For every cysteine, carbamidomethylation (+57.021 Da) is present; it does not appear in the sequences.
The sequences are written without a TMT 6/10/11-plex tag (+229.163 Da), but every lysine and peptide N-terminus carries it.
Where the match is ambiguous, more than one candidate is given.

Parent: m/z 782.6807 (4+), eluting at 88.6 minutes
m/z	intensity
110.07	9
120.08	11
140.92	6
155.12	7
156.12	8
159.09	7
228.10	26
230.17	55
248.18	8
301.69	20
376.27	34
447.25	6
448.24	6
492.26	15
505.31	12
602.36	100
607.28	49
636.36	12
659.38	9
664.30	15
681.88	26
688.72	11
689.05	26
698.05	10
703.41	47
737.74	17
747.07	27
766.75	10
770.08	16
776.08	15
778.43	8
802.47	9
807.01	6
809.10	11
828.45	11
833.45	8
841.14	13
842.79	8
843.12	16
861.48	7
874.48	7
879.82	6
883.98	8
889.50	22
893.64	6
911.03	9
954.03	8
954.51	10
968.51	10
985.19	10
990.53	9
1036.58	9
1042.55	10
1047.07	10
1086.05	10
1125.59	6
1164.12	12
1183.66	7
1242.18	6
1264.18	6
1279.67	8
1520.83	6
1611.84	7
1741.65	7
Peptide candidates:
1) FDDGIKLDKEGWFSVTPEK - 0.99
Modifications: only the fixed ones; Monoisotopic mass: 3126.7413 Da; Bonds covered: 12 of 18; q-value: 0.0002; Protein match: Trimethylguanosine synthase (Tgs1, Q923W1)
Annotated peaks: 120.08 = immonium F; 159.09 = immonium W; 230.17 = tag ion; 301.69 = y3(2+); 376.27 = y1; 492.26 = b2; 505.31 = y2; 602.36 = y3; 607.28 = b3; 664.30 = b4; 681.88 = b8(2+); 698.05 = b12(3+); 703.41 = y4; 747.07 = b13(3+); 776.08 = b14(3+); 778.43 = prec-NH3(4+); 802.47 = y5; 809.10 = b15(3+); 841.14 = y16(3+); 842.79 = b16(3+); 843.12 = b16(3+) M+1; 874.48 = y11-H2O(2+); 889.50 = y6; 1036.58 = y7; 1279.67 = y9

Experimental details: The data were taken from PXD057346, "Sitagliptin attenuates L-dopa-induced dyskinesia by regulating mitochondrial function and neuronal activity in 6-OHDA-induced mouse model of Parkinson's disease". The origin of the sample is Mus musculus. Recorded for this sample: run type: fraction series; material: striatum; mixed conditions: vehicle + L-dopa and sitagliptin + L-dopa; fraction: fraction 11. Protein digestion was performed with trypsin. Instrument = Orbitrap Exploris 240; fragmentation = HCD.